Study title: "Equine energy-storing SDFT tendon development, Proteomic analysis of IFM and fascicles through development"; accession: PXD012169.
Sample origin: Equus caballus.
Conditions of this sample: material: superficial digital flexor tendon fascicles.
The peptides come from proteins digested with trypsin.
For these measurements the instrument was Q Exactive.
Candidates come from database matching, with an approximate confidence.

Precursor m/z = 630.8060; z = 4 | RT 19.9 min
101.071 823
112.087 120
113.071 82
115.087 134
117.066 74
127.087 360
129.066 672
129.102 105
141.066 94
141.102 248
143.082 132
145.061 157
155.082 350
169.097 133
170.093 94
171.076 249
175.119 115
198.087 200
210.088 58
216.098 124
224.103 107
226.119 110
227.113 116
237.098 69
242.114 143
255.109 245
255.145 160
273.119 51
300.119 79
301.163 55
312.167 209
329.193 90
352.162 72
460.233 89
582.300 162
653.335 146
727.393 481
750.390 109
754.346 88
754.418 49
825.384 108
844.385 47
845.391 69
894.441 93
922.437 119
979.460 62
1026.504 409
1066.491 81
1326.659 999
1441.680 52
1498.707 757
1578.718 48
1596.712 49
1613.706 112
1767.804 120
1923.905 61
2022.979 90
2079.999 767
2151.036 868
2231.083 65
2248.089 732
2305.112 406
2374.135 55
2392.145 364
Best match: GASGPAGVRGPN[Deamidated]GDSGRP[Oxidation]GEPGLMGPR, probability 98%
Modifications: deamidation on N12 and oxidation on P18
Theoretical neutral mass: 2519.1935 Da
Share of listed intensity explained: 84%
Bonds covered: 16 of 26
Observed mass: 2519.195 Da
Stretches of unproven order: G1-A2, G10-N12, S15-R17, P18-E20, P21-L23, G25-P26
Identified fragments: 101.071 -> a2, 112.087 -> immonium R-NH3, 117.066 -> internal SG-CO, 127.087 -> internal GP-CO, 129.066 -> b2, 141.102 -> internal PA-CO, 143.082 -> internal P[Oxidation]G-CO, 145.061 -> internal SG, 155.082 -> internal GP, 169.097 -> internal PA, 171.076 -> internal P[Oxidation]G, 175.119 -> y1, 198.087 -> b3-H2O, 216.098 -> b3, 224.103 -> internal SGP-H2O, 226.119 -> internal GPA, 242.114 -> internal SGP, 255.109 -> b4-H2O, 255.145 -> y2-NH3, 273.119 -> b4, 300.119 -> internal P[Oxidation]GE, 301.163 -> internal SGR, 312.167 -> y3-NH3, 329.193 -> y3, 352.162 -> b5-H2O, 460.233 -> y4, 727.393 -> y7, 1026.504 -> y10, 1326.659 -> y13, 1441.680 -> y14, 1498.707 -> y15, 1596.712 -> y16-NH3, 1767.804 -> y18, 1923.905 -> y19, 2022.979 -> y20, 2079.999 -> y21, 2151.036 -> y22, 2248.089 -> y23, 2305.112 -> y24, 2374.135 -> y25-H2O, 2392.145 -> y25